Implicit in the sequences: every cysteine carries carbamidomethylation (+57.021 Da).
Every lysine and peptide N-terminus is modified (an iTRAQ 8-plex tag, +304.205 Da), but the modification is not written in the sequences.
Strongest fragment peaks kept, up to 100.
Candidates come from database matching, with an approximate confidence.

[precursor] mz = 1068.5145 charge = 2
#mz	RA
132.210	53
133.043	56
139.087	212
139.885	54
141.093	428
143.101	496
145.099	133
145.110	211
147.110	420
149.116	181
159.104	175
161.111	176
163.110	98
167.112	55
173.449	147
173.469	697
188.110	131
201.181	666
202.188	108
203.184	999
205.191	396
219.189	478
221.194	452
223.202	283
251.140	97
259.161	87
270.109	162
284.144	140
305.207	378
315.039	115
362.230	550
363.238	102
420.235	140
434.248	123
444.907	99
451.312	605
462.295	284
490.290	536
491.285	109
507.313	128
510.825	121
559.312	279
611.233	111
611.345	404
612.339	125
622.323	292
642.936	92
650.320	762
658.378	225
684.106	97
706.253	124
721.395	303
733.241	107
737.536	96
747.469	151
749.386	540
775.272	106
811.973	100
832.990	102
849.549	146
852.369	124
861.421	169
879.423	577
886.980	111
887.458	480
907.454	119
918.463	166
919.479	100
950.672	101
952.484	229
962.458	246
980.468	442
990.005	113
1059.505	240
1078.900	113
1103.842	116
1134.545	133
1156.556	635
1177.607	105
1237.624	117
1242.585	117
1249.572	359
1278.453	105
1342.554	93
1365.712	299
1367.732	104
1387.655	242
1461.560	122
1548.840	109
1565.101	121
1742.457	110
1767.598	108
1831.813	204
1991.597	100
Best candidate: no reliable match
Precursor neutral mass: 2135.014 Da

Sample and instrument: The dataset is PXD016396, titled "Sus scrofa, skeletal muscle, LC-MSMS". Sample: Sus scrofa domesticus. Conditions of this sample: run type: fraction series; strain: Duroc x Landrace x Large White crossbred; material: longissimus dorsi skeletal muscle; multiplexed diets: control (1.31% lysine), lysine deficiency (0.83% lysine), lysine rescue, pooled reference; fraction: 8. The peptides come from proteins digested with trypsin. Mass spectrometer: Orbitrap Fusion. Fragmentation method: HCD.